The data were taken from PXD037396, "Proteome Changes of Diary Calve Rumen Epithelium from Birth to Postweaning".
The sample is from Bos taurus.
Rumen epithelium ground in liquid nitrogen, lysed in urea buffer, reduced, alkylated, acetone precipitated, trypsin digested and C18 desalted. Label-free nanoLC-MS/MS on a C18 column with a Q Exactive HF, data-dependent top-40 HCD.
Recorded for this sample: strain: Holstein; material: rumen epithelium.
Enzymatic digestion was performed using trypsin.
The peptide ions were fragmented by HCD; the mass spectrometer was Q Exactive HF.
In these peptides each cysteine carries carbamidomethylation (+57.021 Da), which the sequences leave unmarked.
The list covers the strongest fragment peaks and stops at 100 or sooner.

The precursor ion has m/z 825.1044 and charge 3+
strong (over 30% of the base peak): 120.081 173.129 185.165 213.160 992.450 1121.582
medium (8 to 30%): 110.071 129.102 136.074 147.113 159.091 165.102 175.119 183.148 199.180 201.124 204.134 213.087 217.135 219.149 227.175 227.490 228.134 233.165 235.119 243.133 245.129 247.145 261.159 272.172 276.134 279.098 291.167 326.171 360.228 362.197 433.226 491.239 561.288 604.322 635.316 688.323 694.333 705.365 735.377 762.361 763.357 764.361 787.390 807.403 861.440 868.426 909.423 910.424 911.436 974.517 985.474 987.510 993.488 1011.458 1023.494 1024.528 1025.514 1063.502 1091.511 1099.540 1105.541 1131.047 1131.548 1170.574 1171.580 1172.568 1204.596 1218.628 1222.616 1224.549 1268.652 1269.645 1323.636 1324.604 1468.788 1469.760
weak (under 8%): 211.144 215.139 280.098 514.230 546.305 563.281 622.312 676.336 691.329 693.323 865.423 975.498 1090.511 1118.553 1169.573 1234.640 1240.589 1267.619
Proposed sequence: LVFQQEM[Oxidation]LPHIPGVYTLEASGK
Confidence in the match: 0.90
Mods: oxidation on M7; Elemental formula: C113H177N27O33S; Monoisotopic mass: 2472.2723 Da; Matched intensity: 36%; Protein match: Alpha-2-macroglobulin like 1 (A2ML1, F1MB32); Species: Bos taurus; Neutral mass: 2472.291 Da; Order not shown by the fragments: L1-V2, Q5-L8, P9-H10, G13-V14
Annotated peaks: imm. H = 110.071, imm. F = 120.081, y1-H2O = 129.102, imm. Y = 136.074, y1 = 147.113, a2 = 185.165, y2 = 204.134, b2 = 213.160, y3 = 291.167, b3 = 360.228, y4 = 362.197, y5 = 491.239, y11++ = 561.288, y6 = 604.322, y7 = 705.365, y8 = 868.426, b8-H2O = 987.510, y18++ = 993.488, y10 = 1024.528, y11 = 1121.582, y20++ = 1131.047, y20++ M+1 = 1131.548, y21-H2O++ = 1171.580, b10-NH3 = 1222.616, y12 = 1234.640, y14 = 1468.788